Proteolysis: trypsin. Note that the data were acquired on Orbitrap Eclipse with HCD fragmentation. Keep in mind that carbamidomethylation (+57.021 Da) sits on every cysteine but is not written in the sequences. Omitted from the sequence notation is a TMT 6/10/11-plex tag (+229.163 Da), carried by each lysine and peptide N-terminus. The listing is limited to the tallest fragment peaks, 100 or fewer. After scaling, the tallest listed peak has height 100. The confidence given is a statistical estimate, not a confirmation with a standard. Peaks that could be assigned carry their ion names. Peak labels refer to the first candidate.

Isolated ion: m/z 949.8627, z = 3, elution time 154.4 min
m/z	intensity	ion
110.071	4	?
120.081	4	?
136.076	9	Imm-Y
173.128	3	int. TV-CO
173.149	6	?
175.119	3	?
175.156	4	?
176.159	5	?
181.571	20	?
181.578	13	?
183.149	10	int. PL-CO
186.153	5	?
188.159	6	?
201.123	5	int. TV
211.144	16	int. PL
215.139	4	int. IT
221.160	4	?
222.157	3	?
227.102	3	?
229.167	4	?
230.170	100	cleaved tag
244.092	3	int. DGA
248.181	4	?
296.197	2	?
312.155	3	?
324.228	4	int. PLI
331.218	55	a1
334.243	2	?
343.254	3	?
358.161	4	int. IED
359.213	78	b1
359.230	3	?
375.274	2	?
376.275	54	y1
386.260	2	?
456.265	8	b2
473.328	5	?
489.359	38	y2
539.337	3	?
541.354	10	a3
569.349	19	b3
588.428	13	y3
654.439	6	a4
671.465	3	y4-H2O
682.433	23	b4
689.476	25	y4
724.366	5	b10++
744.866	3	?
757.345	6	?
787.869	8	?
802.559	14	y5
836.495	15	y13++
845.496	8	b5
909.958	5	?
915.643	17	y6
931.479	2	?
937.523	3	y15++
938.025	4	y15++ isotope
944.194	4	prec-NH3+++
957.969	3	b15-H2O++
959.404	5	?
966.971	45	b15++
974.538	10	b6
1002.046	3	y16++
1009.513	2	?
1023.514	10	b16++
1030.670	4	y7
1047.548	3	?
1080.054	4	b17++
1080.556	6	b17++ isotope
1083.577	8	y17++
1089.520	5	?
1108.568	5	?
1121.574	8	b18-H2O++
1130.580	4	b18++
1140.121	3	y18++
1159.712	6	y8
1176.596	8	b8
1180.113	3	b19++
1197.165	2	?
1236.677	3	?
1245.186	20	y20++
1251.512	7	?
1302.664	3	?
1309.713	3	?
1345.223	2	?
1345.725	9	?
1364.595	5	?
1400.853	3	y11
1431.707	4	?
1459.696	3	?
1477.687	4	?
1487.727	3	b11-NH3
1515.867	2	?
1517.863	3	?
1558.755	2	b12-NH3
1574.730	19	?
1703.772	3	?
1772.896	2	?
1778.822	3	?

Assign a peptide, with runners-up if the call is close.
1) EPLIYESDRDGAIEDIITVLK, 99%

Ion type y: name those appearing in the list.
y1, y2, y3, y4, y5, y6, y7, y8, y11, y13, y15, y16, y17, y18 and y20.

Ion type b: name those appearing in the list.
b1, b2, b3, b4, b5, b6, b8, b10, b15, b16, b17, b18 and b19.

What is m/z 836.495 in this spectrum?
m/z: 836.495 | Ion: y13++ | Description: the last 13 residues (RDGAIEDIITVLK), charge 2+